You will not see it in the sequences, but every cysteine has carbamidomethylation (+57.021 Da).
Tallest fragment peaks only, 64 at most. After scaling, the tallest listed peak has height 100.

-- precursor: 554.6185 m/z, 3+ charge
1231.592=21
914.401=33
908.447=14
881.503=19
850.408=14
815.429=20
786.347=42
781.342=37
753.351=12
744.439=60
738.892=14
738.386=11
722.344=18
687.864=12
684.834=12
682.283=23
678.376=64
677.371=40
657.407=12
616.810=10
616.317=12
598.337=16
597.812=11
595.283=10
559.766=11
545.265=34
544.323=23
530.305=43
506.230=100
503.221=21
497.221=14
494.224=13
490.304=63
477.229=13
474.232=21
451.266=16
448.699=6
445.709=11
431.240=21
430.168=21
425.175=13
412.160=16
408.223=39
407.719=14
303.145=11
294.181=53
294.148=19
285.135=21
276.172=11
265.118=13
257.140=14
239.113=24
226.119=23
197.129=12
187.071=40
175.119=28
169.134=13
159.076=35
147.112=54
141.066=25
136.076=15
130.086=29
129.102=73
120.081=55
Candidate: GETHEQVHSILHFK
How sure: 99%
Chemical formula: C74H112N22O22; Precursor error: +0.9 ppm; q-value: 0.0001; Protein match: Heparin cofactor 2 (SERPIND1, P05546); Protein positions: 171-184
Annotated peaks:
120.081 → Imm-F
129.102 → y1-H2O
130.086 → y1-NH3
147.112 → y1
159.076 → a2
187.071 → b2
276.172 → y2-H2O
294.181 → y2
425.175 → b4
431.240 → y3
451.266 → internal HSIL
494.224 → b9-H2O^2
503.221 → b9^2
544.323 → y4
559.766 → b10^2
657.407 → y5
682.283 → b6
684.834 → b12^2
687.864 → y11^2
738.386 → y12^2
738.892 → y12^2 iso1
744.439 → y6
753.351 → a7
781.342 → b7
881.503 → y7
1231.592 → b11

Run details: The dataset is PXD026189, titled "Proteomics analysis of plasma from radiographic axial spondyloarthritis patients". The sample derives from Homo sapiens. Cleavage enzyme: trypsin. Run on Q Exactive HF.